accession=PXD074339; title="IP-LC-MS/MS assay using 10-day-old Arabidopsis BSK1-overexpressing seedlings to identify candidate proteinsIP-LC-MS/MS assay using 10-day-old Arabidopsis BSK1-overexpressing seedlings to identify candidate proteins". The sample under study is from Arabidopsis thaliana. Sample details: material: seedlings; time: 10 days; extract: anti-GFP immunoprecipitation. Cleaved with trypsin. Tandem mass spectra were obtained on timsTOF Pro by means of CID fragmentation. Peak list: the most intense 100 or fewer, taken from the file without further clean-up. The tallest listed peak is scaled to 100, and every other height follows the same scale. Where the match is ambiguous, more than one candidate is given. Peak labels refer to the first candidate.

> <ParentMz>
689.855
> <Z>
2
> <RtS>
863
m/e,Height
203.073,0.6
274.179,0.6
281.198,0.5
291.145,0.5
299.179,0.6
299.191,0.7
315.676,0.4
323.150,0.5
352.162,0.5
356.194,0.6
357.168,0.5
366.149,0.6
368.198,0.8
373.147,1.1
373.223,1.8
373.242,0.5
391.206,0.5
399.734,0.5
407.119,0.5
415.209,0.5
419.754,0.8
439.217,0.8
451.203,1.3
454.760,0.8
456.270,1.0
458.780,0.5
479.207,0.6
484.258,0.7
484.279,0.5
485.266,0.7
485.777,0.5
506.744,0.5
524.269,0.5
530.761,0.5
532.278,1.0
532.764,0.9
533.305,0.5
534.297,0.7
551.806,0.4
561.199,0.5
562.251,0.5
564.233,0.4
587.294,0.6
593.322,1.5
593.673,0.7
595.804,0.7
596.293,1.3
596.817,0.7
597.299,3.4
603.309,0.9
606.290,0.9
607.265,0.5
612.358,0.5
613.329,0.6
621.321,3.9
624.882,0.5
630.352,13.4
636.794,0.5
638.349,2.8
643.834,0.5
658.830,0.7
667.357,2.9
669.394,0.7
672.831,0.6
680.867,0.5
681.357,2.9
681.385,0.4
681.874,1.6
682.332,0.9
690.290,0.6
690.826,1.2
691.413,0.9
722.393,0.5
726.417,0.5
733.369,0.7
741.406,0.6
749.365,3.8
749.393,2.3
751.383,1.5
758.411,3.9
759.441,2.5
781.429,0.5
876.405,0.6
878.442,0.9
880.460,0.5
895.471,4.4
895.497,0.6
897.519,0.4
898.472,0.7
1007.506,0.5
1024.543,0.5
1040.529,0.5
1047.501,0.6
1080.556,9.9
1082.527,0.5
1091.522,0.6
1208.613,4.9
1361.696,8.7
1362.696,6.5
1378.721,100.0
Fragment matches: 299.179 [b2] | 315.676 [y5^2] | 415.209 [b7-NH3^2] | 484.258 [b4] | 593.322 [a5] | 596.293 [y10-NH3^2] | 603.309 [b5-H2O] | 613.329 [y5-NH3] | 621.321 [b5] | 630.352 [y5] | 681.357 [prec-NH3^2] | 758.411 [y6] | 878.442 [y7-NH3] | 895.471 [y7] | 1080.556 [y9] | 1208.613 [y10] | 1378.721 [prec]
Possible peptides:
- [+57.0215]-LQGQHQPMQVR (85%)
Neutral mass: 1377.695 Da